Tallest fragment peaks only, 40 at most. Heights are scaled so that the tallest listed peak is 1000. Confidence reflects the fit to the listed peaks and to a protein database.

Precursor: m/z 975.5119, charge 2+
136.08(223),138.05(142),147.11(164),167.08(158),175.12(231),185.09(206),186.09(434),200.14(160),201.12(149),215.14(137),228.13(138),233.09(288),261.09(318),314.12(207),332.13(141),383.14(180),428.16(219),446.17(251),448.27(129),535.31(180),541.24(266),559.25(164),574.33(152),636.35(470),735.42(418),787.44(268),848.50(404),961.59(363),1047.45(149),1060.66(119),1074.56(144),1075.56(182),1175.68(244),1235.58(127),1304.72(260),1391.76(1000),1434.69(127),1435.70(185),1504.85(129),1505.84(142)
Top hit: EMANISEDVIIVTSSLTK
ID confidence: secure
Next best: n/a
Mods: none | Formula: C83H144N20O31S | Calculated mass: 1949.0027 Da | Precursor error: +3.4 ppm | Matched intensity: 74% | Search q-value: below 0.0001 | Protein match: Coatomer subunit gamma (COPG2, A0A671Z1E9)
Assignments: 147.11 (y1), 448.27 (y4), 535.31 (y5), 636.35 (y6), 735.42 (y7), 848.50 (y8), 961.59 (y9), 1060.66 (y10), 1175.68 (y11), 1304.72 (y12), 1391.76 (y13), 1504.85 (y14), 261.09 (b2), 332.13 (b3), 446.17 (b4), 559.25 (b5), 314.12 (b3-H2O), 428.16 (b4-H2O), 541.24 (b5-H2O), 233.09 (a2), 186.09 (int(AN)), 200.14 (int(NI-CO)), 201.12 (int(IS)), 215.14 (int(LT)), 228.13 (int(NI)), 1505.84 (y14 M+1)

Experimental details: Organism(s): Sparus aurata. Experimental condition: material: skin mucus; treatment: hypoxia. The digestion used trypsin. Run on Q Exactive.